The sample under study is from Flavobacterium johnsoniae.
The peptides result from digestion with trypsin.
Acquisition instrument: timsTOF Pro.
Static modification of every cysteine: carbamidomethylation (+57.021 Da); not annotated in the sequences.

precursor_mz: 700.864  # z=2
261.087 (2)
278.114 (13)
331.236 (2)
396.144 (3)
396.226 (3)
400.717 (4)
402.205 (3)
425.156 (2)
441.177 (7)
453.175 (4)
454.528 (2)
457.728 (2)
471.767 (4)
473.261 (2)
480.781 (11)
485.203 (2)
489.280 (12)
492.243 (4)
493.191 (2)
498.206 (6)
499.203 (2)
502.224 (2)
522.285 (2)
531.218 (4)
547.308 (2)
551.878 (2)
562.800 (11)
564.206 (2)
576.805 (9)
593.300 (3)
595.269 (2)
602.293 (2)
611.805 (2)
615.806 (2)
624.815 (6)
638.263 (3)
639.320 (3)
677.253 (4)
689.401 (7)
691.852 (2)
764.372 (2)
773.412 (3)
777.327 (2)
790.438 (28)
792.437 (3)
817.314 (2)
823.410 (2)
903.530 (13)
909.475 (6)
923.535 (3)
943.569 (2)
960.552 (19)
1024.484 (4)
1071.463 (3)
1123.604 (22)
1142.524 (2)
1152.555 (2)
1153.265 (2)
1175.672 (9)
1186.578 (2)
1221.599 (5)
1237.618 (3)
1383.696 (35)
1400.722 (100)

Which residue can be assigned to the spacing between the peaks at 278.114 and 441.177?
gap=163.063; residue=tyrosine (Y); residue mass=163.063

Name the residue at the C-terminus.
Arginine, i.e. R.

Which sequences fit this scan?
  YNYGLTTVGKER, probability 0.99

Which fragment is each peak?
489.28 (y4+), 689.40 (y6+), 790.44 (y7+), 903.53 (y8+), 960.55 (y9+), 480.78 (y9++), 1123.60 (y10+), 278.11 (b2+), 441.18 (b3+), 498.21 (b4+), 773.41 (y7-NH3+), 471.77 (y9-H2O++), 261.09 (b2-NH3+), 691.85 (precursor-H2O++), 1400.72 (precursor+)